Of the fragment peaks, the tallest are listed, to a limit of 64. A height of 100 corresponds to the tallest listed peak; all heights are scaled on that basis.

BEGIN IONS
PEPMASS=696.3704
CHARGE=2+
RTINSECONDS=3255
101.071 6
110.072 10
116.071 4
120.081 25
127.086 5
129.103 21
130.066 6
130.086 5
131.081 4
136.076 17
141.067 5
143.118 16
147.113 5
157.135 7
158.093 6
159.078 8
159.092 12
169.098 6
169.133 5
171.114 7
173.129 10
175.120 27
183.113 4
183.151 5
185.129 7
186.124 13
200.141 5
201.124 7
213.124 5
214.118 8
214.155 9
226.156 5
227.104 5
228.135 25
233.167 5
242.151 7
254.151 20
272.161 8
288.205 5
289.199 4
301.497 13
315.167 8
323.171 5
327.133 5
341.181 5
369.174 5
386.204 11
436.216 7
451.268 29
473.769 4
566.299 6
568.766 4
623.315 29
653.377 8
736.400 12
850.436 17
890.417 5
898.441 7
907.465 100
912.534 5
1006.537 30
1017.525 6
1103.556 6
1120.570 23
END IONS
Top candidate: ASLNVGNLGDYLR (99%)
Mods: none; Elemental formula: C60H98N18O20; Monoisotopic mass: 1390.7205 Da; Mass error: +4.1 ppm; Cleavages seen: 11 of 12; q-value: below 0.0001; Neutral mass: 1390.726 Da
Peak annotations:
y8: 907.465
y9: 1006.537
y3: 451.268
y5: 623.315
y1: 175.120
int. LN: 228.135
y10: 1120.570
b3-H2O: 254.151
imm. Y: 136.076
y7: 850.436
int. LG-CO: 143.118
int. NV-CO: 186.124
y6: 736.400
b4: 386.204
int. SL-CO: 173.129
int. NV: 214.118
b3: 272.161
int. SLN: 315.167
b2: 159.078
int. LG: 171.114
int. SL: 201.124
y1-NH3: 158.093
y4: 566.299
y10-NH3: 1103.556
y2: 288.205
b2-H2O: 141.067
b4-NH3: 369.174
int. LN-CO: 200.141
int. SL-H2O: 183.113
a2: 131.081

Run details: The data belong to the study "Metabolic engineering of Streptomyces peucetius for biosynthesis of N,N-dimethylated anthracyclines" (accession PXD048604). Sample from Streptomyces peucetius subsp. caesius. Protease for the digest: trypsin. How were the spectra acquired? On Q Exactive HF, using HCD.